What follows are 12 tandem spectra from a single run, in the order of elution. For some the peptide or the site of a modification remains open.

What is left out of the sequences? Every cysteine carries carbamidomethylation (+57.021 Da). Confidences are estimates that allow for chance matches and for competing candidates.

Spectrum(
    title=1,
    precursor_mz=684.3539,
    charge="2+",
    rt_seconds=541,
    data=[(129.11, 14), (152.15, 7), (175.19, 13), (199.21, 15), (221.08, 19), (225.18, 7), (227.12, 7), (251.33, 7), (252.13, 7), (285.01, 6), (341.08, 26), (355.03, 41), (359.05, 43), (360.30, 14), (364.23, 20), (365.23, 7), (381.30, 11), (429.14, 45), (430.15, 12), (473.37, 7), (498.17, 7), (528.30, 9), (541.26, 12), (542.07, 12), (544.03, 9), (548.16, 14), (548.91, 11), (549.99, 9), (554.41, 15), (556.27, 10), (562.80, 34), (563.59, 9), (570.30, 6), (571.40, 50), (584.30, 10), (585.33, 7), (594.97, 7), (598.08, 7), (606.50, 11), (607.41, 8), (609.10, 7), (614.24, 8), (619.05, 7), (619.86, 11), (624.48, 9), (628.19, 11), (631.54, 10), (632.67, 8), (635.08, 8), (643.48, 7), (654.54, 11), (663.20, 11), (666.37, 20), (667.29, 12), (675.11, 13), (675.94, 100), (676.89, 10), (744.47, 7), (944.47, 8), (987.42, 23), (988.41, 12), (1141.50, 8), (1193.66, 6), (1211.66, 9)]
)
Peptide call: IIHNENMRQGR (confidence 99%)
Share of listed intensity explained: 21%; Cleavages seen: 5 of 10; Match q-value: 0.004; Observed mass: 1366.693 Da; Residues whose order the peaks leave open: N4-E5, N6-G10
Assigned peaks:
* 571.40 = y9^2
* 987.42 = y8-NH3
* 364.23 = b3
* 199.21 = a2
* 175.19 = y1
* 988.41 = y8-NH3+i
* 628.19 = y10^2
* 381.30 = y6^2
* 1141.50 = y9
* 227.12 = b2
* 619.05 = y10-H2O^2
* 744.47 = y6-NH3
* 1193.66 = b10

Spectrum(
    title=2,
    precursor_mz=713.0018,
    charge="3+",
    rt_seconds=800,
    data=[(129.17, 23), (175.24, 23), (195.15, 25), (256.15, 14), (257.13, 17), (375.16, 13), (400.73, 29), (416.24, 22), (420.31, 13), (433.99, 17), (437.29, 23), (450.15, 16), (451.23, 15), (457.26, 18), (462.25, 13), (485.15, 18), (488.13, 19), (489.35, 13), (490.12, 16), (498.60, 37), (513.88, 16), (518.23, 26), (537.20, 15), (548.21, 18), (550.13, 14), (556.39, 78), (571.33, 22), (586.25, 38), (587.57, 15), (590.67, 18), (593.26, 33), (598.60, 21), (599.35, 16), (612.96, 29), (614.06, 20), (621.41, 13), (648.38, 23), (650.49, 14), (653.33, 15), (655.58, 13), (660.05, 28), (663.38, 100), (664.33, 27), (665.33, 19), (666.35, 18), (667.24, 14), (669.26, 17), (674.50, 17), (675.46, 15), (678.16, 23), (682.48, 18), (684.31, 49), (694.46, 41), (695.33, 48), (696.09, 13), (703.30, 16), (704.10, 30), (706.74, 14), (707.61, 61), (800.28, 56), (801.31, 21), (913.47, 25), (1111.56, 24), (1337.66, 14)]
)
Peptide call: DENKRTHN[Deamidated]DIIHNENMR (confidence 55%); else DEN[Deamidated]KRTHNDIIHNENMR (confidence 30%)
Too few site-determining ions to place the modification firmly.
Observed mass: 2135.984 Da
Assigned peaks for the first candidate:
* 663.38 = y5
* 556.39 = b9^2
* 800.28 = y6
* 498.60 = b8^2
* 400.73 = y6^2
* 612.96 = b10^2
* 664.33 = y5+i
* 913.47 = y7
* 1111.56 = b9
* 175.24 = y1
* 571.33 = y9^2
* 801.31 = y6+i
* 457.26 = y7^2
* 513.88 = y8^2
* 1337.66 = b11
* 420.31 = y3

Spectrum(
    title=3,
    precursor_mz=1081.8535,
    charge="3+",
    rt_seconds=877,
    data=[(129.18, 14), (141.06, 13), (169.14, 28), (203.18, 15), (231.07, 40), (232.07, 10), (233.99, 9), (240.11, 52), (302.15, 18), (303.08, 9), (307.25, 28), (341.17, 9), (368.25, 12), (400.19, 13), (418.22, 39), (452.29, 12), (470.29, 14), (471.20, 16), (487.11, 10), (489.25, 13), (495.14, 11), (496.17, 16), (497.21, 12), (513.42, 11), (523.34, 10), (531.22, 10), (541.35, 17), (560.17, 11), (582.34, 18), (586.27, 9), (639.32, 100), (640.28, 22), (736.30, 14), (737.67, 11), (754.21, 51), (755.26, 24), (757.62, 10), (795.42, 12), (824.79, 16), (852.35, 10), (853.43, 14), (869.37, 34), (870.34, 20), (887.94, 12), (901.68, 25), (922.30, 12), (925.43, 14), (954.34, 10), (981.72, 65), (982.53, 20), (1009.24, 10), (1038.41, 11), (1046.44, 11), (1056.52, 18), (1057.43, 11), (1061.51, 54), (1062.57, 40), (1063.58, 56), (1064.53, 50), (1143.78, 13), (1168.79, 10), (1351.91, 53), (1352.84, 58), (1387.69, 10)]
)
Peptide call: TEAPAAPAAQETKSDGAPASDSKPSSTEAAPSSK isolated at M+1 (confidence 90%)
Share of listed intensity explained: 41%; Cleavages seen: 13 of 33; Species: Sus scrofa; Observed mass: 3242.539 Da (M+1 peak); Residues whose order the peaks leave open: T1-E2, P4-A5, A8-E11, T12-D15, G16-D21, S22-K23, P24-T27, P31-K34
Assigned peaks:
* 639.32 = y13^2
* 1061.51 = y11
* 1351.91 = y28^2
* 231.07 = b2
* 1062.57 = y11+i
* 418.22 = y4
* 869.37 = y27^3
* 901.68 = y28^3
* 302.15 = b3
* 541.35 = b6
* 203.18 = a2
* 925.43 = y29^3
* 129.18 = y1-H2O
* 736.30 = y23^3
* 470.29 = b5
* 400.19 = y4-H2O
* 489.25 = y5
* 452.29 = b5-H2O
* 887.94 = y19^2
* 560.17 = y6
* 852.35 = b27^3
* 531.22 = y11^2
* 523.34 = b6-H2O

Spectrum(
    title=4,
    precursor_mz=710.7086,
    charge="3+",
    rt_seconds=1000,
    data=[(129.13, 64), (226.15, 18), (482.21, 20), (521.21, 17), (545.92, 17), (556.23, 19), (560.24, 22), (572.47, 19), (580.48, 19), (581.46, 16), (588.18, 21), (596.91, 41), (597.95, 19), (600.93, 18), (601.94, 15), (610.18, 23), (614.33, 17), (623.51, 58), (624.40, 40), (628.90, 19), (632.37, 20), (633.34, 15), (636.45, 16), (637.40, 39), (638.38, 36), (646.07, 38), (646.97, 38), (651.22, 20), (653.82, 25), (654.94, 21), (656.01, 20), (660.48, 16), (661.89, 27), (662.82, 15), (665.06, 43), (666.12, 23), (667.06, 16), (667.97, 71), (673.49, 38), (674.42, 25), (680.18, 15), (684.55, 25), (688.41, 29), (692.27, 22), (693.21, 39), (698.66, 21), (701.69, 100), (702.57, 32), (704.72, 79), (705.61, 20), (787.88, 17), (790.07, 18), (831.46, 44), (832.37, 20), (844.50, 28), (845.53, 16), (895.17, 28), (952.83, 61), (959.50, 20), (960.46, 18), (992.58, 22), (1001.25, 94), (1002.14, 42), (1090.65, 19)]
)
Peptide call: KPDTIEVQQMKAQAREEK isolated at M+1 (confidence 99%)
Share of listed intensity explained: 36%; Cleavages seen: 11 of 17; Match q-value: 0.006; Observed mass: 2129.104 Da (M+1 peak); Residues whose order the peaks leave open: V7-Q8, A12-Q13, A14-K18
Assigned peaks:
* 1001.25 = y17^2
* 704.72 = precursor-H2O^3
* 667.97 = y17^3
* 129.13 = y1-H2O
* 952.83 = y16^2
* 831.46 = y7
* 895.17 = y15^2
* 844.50 = y14^2
* 661.89 = b17^3 or y17-H2O^3
* 684.55 = b6
* 610.18 = y10^2
* 832.37 = y7+i
* 959.50 = y8
* 632.37 = y5
* 1090.65 = y9
* 226.15 = b2
* 545.92 = y9^2
* 787.88 = y13^2
* 614.33 = y5-H2O

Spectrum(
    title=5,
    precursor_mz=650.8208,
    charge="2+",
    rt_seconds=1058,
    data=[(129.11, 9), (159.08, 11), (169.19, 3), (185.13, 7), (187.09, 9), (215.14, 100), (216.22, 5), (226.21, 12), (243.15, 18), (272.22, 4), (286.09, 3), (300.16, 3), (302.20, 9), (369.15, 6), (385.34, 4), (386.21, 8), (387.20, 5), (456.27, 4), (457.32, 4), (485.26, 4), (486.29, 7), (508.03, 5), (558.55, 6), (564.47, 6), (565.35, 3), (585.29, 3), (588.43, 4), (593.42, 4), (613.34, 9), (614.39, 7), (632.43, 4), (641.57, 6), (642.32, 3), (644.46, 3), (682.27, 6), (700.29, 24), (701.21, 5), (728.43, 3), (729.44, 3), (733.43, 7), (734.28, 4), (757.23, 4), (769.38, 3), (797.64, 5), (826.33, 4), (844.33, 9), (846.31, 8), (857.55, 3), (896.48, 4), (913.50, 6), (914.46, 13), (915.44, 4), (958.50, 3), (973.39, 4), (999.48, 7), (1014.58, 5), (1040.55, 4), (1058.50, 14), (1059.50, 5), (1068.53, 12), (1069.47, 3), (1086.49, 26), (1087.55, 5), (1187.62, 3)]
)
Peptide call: IEGSPKEEESPV (confidence 99%)
Share of listed intensity explained: 49%; Cleavages seen: 6 of 11; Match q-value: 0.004; Observed mass: 1299.627 Da; Residues whose order the peaks leave open: P5-E9, P11-V12
Assigned peaks:
* 215.14 = y2 or a2
* 1086.49 = b10
* 243.15 = b2
* 1058.50 = y10
* 914.46 = y8
* 1068.53 = b10-H2O
* 302.20 = y3
* 999.48 = b9
* 369.15 = b4-H2O
* 1087.55 = b10+i
* 387.20 = b4
* 1059.50 = y10+i
* 456.27 = a5
* 1040.55 = y10-H2O
* 915.44 = y8+i
* 896.48 = y8-H2O
* 272.22 = a3
* 1187.62 = y11
* 300.16 = b3

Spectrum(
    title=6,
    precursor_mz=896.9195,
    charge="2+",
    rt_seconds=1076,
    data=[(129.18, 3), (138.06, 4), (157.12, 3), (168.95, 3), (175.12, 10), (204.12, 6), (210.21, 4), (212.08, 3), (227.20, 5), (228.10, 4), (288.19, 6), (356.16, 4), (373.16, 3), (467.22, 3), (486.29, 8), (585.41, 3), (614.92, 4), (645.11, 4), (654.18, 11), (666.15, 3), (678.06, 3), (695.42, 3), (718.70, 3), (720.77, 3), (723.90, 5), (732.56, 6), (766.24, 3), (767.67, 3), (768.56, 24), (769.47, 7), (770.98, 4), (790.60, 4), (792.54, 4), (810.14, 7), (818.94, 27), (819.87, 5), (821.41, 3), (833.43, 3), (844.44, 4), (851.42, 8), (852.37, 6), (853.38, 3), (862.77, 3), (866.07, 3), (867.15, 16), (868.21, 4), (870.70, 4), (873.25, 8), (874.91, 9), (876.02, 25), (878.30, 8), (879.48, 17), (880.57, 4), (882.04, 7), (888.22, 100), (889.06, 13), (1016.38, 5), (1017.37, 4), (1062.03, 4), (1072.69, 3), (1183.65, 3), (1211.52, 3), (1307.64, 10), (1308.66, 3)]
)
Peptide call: SRELPGHTGYLSCCR (confidence 99%)
Share of listed intensity explained: 37%; Cleavages seen: 7 of 14; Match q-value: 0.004; Observed mass: 1791.824 Da; Residues whose order the peaks leave open: S1-E3, P5-H7, G9-Y10, S12-C14
Assigned peaks:
* 888.22 = precursor-H2O^2
* 654.18 = y11^2
* 175.12 = y1
* 1307.64 = y11
* 878.30 = b8
* 486.29 = b4
* 1016.38 = y8
* 227.20 = b2-NH3
* 356.16 = b3-NH3
* 1308.66 = y11+i
* 373.16 = b3
* 1183.65 = a11
* 157.12 = y1-H2O
* 1211.52 = b11
* 695.42 = y5

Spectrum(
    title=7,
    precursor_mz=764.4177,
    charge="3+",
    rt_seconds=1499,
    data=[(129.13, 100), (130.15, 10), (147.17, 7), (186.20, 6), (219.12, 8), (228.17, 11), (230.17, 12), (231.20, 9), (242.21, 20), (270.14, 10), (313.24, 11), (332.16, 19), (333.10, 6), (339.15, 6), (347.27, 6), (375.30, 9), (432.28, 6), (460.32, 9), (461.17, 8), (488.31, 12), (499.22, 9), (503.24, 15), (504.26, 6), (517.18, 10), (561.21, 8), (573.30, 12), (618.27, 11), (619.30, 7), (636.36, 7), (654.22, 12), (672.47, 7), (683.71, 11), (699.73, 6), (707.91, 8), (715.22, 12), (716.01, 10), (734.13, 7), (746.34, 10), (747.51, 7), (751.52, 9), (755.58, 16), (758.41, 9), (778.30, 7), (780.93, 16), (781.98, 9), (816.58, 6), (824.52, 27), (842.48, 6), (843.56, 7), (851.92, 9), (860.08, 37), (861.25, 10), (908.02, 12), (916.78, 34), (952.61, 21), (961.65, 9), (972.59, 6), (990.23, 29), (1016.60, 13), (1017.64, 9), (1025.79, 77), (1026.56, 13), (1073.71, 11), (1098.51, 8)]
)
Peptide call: IKAFLASPEHVNRPIN[Deamidated]GNGKQ (confidence 60%); else IKAFLASPEHVNRPINGN[Deamidated]GKQ (confidence 35%)
Too few site-determining ions to place the modification firmly.
Observed mass: 2290.231 Da
Assigned peaks for the first candidate:
* 129.13 = y1-H2O
* 1025.79 = y19^2
* 860.08 = y16^2
* 916.78 = y17^2
* 990.23 = y18^2
* 824.52 = y15^2
* 242.21 = b2
* 332.16 = y3
* 780.93 = y14^2 or b14^2
* 503.24 = y5
* 1016.60 = y19-H2O^2
* 654.22 = b12^2 or b18^3
* 573.30 = b5
* 618.27 = y6
* 313.24 = b3
* 460.32 = b4
* 758.41 = precursor-H2O^3
* 1098.51 = y10
* 147.17 = y1
* 504.26 = y5+i
* 432.28 = a4

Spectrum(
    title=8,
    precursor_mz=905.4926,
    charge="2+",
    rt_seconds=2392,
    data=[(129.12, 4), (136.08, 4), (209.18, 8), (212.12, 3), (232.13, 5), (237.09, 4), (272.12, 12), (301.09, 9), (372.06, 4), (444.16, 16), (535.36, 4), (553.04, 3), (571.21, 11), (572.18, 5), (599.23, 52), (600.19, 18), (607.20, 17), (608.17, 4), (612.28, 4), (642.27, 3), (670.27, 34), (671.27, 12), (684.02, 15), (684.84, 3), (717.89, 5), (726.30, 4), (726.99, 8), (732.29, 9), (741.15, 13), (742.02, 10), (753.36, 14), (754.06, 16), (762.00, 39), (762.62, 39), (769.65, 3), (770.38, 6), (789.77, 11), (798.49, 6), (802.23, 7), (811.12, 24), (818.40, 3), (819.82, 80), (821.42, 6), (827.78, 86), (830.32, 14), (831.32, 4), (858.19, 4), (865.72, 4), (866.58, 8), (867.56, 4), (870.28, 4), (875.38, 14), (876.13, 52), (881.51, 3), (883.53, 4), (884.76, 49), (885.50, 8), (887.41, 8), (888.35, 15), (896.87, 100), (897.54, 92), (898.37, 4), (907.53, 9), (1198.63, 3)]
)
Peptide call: GDDAPRAVFPSIVGRPR (confidence 50%)
Observed mass: 1808.971 Da
Assigned peaks:
* 896.87 = precursor-H2O^2
* 819.82 = y15^2
* 762.00 = y14^2
* 272.12 = y2
* 612.28 = b6
* 881.51 = y8

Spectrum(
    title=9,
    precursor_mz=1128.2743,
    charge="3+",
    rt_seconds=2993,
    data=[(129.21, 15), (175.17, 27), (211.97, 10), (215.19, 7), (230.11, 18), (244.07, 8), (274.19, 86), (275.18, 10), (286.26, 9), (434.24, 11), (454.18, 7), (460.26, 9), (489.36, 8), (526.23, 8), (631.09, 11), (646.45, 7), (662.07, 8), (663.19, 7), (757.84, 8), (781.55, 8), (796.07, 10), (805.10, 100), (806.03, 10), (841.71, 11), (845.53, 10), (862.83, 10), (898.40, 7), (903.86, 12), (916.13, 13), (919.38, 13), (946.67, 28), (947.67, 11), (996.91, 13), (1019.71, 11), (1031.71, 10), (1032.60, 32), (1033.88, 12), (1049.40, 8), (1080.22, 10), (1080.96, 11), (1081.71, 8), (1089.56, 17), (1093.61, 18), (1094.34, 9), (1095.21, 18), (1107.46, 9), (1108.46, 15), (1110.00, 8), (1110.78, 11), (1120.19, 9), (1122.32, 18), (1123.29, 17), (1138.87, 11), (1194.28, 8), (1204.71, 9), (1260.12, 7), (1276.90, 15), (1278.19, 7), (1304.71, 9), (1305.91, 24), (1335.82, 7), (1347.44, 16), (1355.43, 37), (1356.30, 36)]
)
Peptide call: TKTETITGFQVDAVPAN[Deamidated]GQTPIQRTIKPDVR (confidence 95%)
Share of listed intensity explained: 42%; Cleavages seen: 12 of 30; Observed mass: 3381.801 Da; Residues whose order the peaks leave open: T1-K2, T3-E4, T5-I6, T7-Q10, V11-D12, A13-V14, P15-A16, G18-T20, P21-R24, T25-D29
Assigned peaks:
* 805.10 = y14^2
* 274.19 = y2
* 1355.43 = y25^2
* 946.67 = y17^2
* 175.17 = y1
* 1122.32 = precursor-H2O^3
* 230.11 = b2
* 1089.56 = b10-H2O or y20^2
* 1138.87 = y21^2
* 862.83 = y15^2
* 1031.71 = y19^2
* 460.26 = b4
* 1107.46 = b10
* 662.07 = y11^2
* 646.45 = a6
* 1278.19 = b24^2

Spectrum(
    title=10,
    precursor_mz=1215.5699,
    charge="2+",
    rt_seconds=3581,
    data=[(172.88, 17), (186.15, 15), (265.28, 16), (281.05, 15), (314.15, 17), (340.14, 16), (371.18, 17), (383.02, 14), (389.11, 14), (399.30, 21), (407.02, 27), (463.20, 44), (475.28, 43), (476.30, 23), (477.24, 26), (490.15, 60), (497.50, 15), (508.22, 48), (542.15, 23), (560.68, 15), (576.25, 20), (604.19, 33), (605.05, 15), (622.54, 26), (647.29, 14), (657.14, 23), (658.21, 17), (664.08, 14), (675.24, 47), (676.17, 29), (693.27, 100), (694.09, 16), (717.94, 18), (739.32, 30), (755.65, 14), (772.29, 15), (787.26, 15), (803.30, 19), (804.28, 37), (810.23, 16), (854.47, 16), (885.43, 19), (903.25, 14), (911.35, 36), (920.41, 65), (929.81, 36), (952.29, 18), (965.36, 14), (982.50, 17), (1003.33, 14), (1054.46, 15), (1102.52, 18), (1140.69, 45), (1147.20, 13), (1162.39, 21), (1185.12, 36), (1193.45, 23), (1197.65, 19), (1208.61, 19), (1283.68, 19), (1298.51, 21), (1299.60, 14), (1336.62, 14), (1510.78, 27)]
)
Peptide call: [Formyl]-TYNTNAQVPDSAGTATAYLCGVK (confidence 85%)
Share of listed intensity explained: 51%; Cleavages seen: 12 of 22; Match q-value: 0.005; Observed mass: 2429.125 Da; Residues whose order the peaks leave open: T1-N3, N5-A6, Q7-V8, P9-D10, S11-A12, G13-T14, C20-K23
Assigned peaks:
* 693.27 = b6
* 920.41 = b8
* 490.15 = b4-H2O
* 508.22 = b4
* 675.24 = b6-H2O
* 1140.69 = y11
* 463.20 = y4
* 804.28 = b7-NH3
* 911.35 = y8
* 604.19 = b5-H2O
* 739.32 = y6
* 1510.78 = y15
* 407.02 = b3
* 1298.51 = y13
* 576.25 = y5
* 803.30 = b7-H2O
* 982.50 = y9
* 810.23 = y7
* 265.28 = a2
* 694.09 = b6+i
* 605.05 = b5-H2O+i
* 389.11 = b3-H2O
* 903.25 = b8-NH3
* 965.36 = y9-NH3
* 1299.60 = y13+i

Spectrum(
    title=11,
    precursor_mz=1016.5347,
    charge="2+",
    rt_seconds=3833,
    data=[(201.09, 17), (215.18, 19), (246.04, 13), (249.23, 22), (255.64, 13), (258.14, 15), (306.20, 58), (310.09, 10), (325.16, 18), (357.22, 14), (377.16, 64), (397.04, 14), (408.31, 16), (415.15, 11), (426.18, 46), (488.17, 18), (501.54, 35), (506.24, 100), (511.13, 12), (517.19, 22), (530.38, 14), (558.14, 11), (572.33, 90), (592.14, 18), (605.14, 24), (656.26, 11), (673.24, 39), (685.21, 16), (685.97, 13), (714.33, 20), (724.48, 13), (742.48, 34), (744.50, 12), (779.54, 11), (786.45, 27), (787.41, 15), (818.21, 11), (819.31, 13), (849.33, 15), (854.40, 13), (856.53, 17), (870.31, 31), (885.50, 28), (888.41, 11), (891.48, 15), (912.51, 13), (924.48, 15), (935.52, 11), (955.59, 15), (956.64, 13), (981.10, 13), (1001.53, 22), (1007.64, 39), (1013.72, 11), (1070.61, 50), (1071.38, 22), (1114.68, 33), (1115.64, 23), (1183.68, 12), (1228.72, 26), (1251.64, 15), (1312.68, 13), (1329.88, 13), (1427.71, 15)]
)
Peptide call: [Formyl]-YGGAEVDELGKVLTPTQVK (confidence 90%)
Share of listed intensity explained: 47%; Cleavages seen: 14 of 18; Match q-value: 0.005; Species: Sus scrofa; Observed mass: 2031.055 Da; Residues whose order the peaks leave open: Y1-G3, T16-Q17, V18-K19
Assigned peaks:
* 506.24 = b5
* 572.33 = y5
* 377.16 = b4
* 306.20 = b3
* 1070.61 = y10
* 673.24 = y6
* 1007.64 = precursor-H2O^2
* 885.50 = y8
* 786.45 = y7
* 605.14 = b6
* 714.33 = y13^2
* 488.17 = b5-H2O
* 1427.71 = y13
* 849.33 = b8
* 787.41 = y7+i
* 357.22 = y3-NH3
* 1312.68 = y12
* 246.04 = y2
* 1183.68 = y11
* 779.54 = b15^2
* 1013.72 = y9

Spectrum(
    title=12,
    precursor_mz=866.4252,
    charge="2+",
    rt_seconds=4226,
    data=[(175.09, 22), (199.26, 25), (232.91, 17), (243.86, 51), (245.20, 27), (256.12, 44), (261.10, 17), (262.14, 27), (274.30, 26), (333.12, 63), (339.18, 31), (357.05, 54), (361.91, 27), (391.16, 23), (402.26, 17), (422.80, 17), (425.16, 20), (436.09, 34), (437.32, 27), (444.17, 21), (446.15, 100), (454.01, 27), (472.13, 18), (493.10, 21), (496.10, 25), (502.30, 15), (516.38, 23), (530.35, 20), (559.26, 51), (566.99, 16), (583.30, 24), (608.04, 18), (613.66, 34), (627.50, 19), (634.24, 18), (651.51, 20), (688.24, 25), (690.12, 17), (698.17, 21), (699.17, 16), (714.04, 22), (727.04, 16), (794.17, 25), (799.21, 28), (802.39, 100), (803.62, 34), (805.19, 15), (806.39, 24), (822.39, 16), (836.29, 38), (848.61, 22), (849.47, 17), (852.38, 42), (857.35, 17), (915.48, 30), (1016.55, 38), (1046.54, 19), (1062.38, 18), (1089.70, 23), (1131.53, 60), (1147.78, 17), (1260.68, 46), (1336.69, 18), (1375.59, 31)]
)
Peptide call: [Formyl]-GLGTDEDTLNEILASR (confidence 85%)
Share of listed intensity explained: 44%; Cleavages seen: 12 of 15; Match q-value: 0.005; Observed mass: 1730.836 Da; Residues whose order the peaks leave open: G1-G3, N10-E11
Assigned peaks:
* 446.15 = y4
* 802.39 = y7
* 333.12 = y3
* 1131.53 = y10
* 357.05 = b4
* 559.26 = y5
* 1260.68 = y11
* 256.12 = b3
* 1016.55 = y9
* 1375.59 = y12
* 339.18 = b4-H2O
* 915.48 = y8
* 799.21 = b8-H2O
* 262.14 = y2
* 175.09 = y1
* 444.17 = a5
* 698.17 = b7-H2O
* 472.13 = b5
* 857.35 = precursor-H2O^2

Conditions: Sample from Sus scrofa domesticus. The study asks which proteins in seminal plasma extracellular vesicles relate to sperm motility in boars. Eight Duroc boars were split into high and low sperm motility groups (four each), and vesicle proteomes were compared by label-free LC-MS/MS alongside whole-transcriptome sequencing. Recorded for this sample: strain: Duroc; material: seminal plasma extracellular vesicles; method: nano-LC C18, Orbitrap Fusion Lumos, positive mode, data-dependent acquisition. The protease used was trypsin. Tandem mass spectra were obtained by HCD. Low-resolution MS/MS; allow 0.5 m/z on fragment masses.